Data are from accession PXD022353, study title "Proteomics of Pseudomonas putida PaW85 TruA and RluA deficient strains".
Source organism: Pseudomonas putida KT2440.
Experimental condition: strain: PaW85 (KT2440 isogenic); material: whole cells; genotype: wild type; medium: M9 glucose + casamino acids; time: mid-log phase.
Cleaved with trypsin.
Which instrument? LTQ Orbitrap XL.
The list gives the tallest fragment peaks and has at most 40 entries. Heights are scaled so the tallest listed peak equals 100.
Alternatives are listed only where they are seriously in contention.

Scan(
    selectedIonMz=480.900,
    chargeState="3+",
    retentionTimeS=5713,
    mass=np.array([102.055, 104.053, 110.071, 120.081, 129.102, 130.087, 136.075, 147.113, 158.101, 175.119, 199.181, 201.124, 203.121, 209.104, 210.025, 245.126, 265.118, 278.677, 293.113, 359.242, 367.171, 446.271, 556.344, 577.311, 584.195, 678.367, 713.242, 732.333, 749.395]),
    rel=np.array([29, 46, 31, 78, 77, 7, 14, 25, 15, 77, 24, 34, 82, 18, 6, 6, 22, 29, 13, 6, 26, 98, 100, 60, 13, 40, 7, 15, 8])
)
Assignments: 446.271 -> y4, 203.121 -> a2, 175.119 -> y1, 577.311 -> y5, 104.053 -> immonium M, 102.055 -> immonium E, 749.395 -> y7, 359.242 -> y3
Peptide call: MVSSGTEATMSAIR
Confidence in the match: 0.90
Other possibilities: none close
Mods: none; Molecular formula: C57H101N17O22S2; Backbone bonds with an ion: 5 of 13; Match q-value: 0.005; Order taken from the database: M1-E7, A8-T9, A12-I13